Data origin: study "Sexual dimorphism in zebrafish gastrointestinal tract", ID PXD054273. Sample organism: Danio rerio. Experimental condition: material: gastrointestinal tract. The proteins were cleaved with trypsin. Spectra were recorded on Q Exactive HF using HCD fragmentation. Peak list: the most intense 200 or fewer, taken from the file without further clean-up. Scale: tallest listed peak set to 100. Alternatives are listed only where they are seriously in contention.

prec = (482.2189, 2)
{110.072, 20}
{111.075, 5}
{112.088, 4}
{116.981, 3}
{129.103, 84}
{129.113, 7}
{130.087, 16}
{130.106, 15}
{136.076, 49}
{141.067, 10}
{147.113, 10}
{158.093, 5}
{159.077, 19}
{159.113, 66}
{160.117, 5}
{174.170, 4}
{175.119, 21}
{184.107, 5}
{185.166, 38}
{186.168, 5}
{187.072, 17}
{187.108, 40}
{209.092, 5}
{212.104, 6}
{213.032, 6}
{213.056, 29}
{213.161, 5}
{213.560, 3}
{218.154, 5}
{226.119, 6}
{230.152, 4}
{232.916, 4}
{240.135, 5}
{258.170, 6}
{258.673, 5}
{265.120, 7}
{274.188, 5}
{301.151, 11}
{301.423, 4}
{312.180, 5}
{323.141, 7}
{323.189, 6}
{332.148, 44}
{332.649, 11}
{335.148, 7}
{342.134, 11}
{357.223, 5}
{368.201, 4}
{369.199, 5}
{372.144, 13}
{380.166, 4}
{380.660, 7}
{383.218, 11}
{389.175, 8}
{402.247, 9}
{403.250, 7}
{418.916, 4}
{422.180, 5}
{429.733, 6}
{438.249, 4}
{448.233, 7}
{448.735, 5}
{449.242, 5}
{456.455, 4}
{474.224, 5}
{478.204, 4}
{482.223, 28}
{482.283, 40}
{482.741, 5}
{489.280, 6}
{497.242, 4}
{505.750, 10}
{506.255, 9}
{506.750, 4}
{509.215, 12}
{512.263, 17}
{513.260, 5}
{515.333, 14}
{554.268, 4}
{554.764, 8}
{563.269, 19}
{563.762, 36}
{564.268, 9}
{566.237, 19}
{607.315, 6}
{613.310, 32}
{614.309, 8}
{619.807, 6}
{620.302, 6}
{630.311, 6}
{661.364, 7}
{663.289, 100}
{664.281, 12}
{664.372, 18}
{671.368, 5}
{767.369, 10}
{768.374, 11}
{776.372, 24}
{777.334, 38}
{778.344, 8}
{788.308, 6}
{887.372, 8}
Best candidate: SVNPGSSC[+57.0215]R
Confidence: 0.99
Also possible: none
Matched intensity: 33% | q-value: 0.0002 | Source protein: Carboxypeptidase A4 (cpa4, Q6GMH9) | Precursor neutral mass: 962.423 Da | Residues the ladder does not order: S1-V2
Assignments: 112.088 (Imm-R-NH3); 129.113 (Imm-R); 158.093 (y1-NH3); 159.113 (a2); 160.117 (a2 M+1); 175.119 (y1); 187.108 (b2); 301.151 (b3); 323.141 (y6-H2O++); 332.148 (y6++); 332.649 (y6++ M+1); 335.148 (y2); 380.166 (y7-H2O++); 380.660 (y7-NH3++); 422.180 (y3); 482.223 (prec++); 509.215 (y4); 566.237 (y5); 663.289 (y6); 777.334 (y7); 778.344 (y7 M+1)